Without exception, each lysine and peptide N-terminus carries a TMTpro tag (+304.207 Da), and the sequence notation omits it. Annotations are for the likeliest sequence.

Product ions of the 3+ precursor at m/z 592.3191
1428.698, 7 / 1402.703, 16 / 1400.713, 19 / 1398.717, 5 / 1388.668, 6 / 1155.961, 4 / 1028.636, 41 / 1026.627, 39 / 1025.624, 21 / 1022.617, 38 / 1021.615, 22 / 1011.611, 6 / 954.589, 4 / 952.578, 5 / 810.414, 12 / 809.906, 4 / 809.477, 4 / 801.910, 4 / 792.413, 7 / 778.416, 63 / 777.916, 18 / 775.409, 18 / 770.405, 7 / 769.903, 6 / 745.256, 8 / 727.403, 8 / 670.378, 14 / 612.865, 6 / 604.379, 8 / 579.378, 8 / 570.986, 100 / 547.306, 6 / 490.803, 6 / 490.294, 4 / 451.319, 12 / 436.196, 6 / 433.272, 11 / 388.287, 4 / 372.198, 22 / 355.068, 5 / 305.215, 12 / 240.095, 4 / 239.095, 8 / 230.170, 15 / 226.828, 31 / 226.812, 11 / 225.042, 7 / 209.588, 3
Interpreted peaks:
* 436.20 = y3+ +NM[Oxidation]R
* 490.80 = b3++ +NKE
* 612.87 = b5++ +LM
* 670.38 = b6++ +D
* 727.40 = b7++ +N
* 372.20 = y3-CH4SO+
* 570.99 = prec-CH4SO+++
* 305.22 = whole tag
Suggested sequence: NKELMDNM[Oxidation]R [90%]
Modifications: oxidation on M8
Elemental formula: C61[13C]14H129N17[15N]4O23S2
Monoisotopic mass: 1773.9363 Da
Precursor error: -0.5 ppm
Matched intensity: 25%
Precursor neutral mass: 1773.935 Da

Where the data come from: Proteolysis: trypsin. The instrument was Orbitrap Fusion Lumos.